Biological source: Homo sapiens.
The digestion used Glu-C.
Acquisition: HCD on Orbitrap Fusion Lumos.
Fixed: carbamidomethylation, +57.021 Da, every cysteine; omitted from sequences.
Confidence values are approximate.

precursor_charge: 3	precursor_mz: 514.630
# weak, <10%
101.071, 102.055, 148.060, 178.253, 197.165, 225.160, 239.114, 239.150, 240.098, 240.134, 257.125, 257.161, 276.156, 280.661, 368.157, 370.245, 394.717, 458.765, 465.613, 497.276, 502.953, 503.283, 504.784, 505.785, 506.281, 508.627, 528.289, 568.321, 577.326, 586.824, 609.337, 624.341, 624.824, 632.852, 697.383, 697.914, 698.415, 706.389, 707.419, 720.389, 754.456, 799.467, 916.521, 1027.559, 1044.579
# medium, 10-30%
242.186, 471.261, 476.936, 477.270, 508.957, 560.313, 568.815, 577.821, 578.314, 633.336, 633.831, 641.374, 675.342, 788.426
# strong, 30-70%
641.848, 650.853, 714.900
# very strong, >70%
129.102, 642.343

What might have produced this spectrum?
LKQQQKLDRQKE
Match confidence: very high

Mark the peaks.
[(101.07, "Imm-Q"), (102.06, "Imm-E"), (148.06, "y1"), (225.16, "b2-NH3"), (242.19, "b2"), (257.13, "int. QQ"), (257.16, "int. KQ"), (276.16, "y2"), (280.66, "y4++"), (370.25, "b3"), (394.72, "y6++"), (458.77, "y7++"), (476.94, "y11+++"), (477.27, "y11+++ isotope"), (508.63, "p-H2O+++"), (508.96, "p-NH3+++"), (528.29, "int. DRQK"), (560.31, "y4"), (577.82, "y9-H2O++"), (578.31, "y9-NH3++"), (586.82, "y9++"), (609.34, "b5-NH3"), (641.85, "y10-H2O++"), (642.34, "y10-NH3++"), (650.85, "y10++"), (675.34, "y5"), (697.91, "b11++"), (698.42, "b11++ isotope"), (706.39, "y11-NH3++"), (714.90, "y11++"), (754.46, "b6"), (788.43, "y6"), (916.52, "y7"), (1027.56, "y8-NH3"), (1044.58, "y8")]